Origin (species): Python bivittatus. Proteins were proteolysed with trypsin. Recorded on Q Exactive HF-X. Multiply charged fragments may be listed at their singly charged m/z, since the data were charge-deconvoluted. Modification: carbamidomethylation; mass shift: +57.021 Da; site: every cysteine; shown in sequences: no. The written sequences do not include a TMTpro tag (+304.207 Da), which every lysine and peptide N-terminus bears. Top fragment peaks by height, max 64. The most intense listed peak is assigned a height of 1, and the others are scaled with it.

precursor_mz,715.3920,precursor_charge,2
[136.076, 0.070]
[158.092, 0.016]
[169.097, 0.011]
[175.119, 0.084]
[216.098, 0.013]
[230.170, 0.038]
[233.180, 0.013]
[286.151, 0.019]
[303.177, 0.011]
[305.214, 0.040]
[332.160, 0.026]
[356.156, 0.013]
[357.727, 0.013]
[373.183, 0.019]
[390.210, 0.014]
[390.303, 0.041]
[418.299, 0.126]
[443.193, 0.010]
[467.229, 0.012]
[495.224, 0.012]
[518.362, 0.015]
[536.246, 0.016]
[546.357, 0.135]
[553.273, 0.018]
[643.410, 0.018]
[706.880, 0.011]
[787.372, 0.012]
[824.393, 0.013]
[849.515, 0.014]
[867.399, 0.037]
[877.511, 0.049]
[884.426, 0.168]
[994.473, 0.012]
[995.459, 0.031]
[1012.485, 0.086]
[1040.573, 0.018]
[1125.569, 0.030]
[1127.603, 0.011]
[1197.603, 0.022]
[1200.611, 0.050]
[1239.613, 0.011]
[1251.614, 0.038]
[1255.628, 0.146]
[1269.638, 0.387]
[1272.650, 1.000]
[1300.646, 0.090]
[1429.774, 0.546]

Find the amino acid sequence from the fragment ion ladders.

For precursor m/z 715.3920 and charge 2+: neutral mass 1428.769 Da.

y ions, from the C-terminus, starting at water plus a proton (19.018):
y1 175.119: +156.101 = R
y2 303.177: +128.058 = Q
y3 390.210: +87.033 = S
y4 553.273: +163.063 = Y
y6 787.372: +234.099 = perhaps A + Y, or F + S, or H + P (order unknown)
y7 884.426: +97.054 = P
y8 1012.485: +128.059 = Q
Intact peptide (MH+) less the final y ion: 417.29 = L/I with the terminal +304.21

b series, read from the N-terminus, beginning at a proton (1.007):
b1 418.299: +417.292 = L/I with the terminal +304.21
b2 546.357: +128.058 = Q
b3 643.410: +97.053 = P
b5 877.511: +234.101 = perhaps A + Y, or F + S, or H + P (order unknown)
b6 1040.573: +163.062 = Y
b7 1127.603: +87.030 = S
Gap between the last b ion and the whole peptide (MH+, less water): 284.16 = perhaps Q + R (order unknown)

Combined: LQP<gap 234.101>YSQR. These steps give only the mass of each gap. L = Leu or Ile.

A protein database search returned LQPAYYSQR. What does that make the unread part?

234.101 = AY (calculated 234.100)
The whole peptide comes to 1428.769 Da, against 1428.769 measured.

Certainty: 99%
Assignments:
m/z 136.076: imm Y
m/z 158.092: y1-17
m/z 175.119: y1
m/z 286.151: y2-17
m/z 303.177: y2
m/z 305.214: intact tag
m/z 332.160: internal-PAY
m/z 373.183: y3-17
m/z 390.210: y3
m/z 390.303: a1
m/z 418.299: b1
m/z 495.224: internal-PAYY
m/z 518.362: a2
m/z 536.246: y4-17
m/z 546.357: b2
m/z 553.273: y4
m/z 643.410: b3
m/z 706.880: p-17^2
m/z 787.372: y6
m/z 849.515: a5
m/z 867.399: y7-17
m/z 877.511: b5
m/z 884.426: y7
m/z 994.473: y8-18
m/z 995.459: y8-17
m/z 1012.485: y8
m/z 1040.573: b6
m/z 1127.603: b7
m/z 1429.774: p